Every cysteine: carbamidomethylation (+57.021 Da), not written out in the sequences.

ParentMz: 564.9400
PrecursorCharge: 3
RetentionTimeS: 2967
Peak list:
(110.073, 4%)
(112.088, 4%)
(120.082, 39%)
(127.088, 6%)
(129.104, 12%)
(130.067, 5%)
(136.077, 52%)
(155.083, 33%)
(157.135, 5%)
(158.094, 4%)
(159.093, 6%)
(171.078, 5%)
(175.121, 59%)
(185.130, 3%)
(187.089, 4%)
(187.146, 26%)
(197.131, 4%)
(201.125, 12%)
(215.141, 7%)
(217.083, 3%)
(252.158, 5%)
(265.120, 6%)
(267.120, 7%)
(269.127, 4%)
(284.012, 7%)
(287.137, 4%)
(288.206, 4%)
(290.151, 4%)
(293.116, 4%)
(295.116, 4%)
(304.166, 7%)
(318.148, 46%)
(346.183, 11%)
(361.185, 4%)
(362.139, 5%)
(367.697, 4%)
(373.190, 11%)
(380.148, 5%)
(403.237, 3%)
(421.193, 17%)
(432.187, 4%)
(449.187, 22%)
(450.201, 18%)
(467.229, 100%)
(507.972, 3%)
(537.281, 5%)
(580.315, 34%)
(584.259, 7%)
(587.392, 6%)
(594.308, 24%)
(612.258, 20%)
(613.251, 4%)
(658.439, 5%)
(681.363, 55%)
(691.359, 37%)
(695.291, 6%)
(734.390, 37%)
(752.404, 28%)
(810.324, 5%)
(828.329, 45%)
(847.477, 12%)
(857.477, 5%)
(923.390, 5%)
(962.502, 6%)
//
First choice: PGYMYTDLATIYER [confident, 99%]
Chemical formula: C77H113N17O24S
Theoretical neutral mass: 1691.7865 Da
Share of listed intensity explained: 75%
Measured neutral mass: 1691.798 Da
Residues whose order the peaks leave open: P1-G2, T6-D7
Annotation:
y1: 175.121
y2: 304.166
y3: 467.229
y4: 580.315
y5: 681.363
y6: 752.404
b2: 155.083
b3: 318.148
b4: 449.187
b5: 612.258
b7: 828.329
y1-NH3: 158.094
y2-NH3: 287.137
y3-NH3: 450.201
y6-H2O: 734.390
y6-H2O 2+: 367.697
y7-H2O: 847.477
y8-H2O: 962.502
b6-H2O: 695.291
b7-H2O: 810.324
a2: 127.088
a3: 290.151
a4: 421.193
a5: 584.259
int LA-CO: 157.135
int LA: 185.130
int TI-CO: 187.146
int TI-H2O: 197.131
int TI: 215.141
int TD: 217.083
int YT: 265.120
int YM-CO: 267.120
int YE: 293.116
int YM: 295.116
int YTD-H2O: 362.139
int YTD: 380.148
R-NH3 immonium: 112.088
Y immonium: 136.077

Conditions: Organism of origin: Homo sapiens. How were the ions fragmented? By HCD.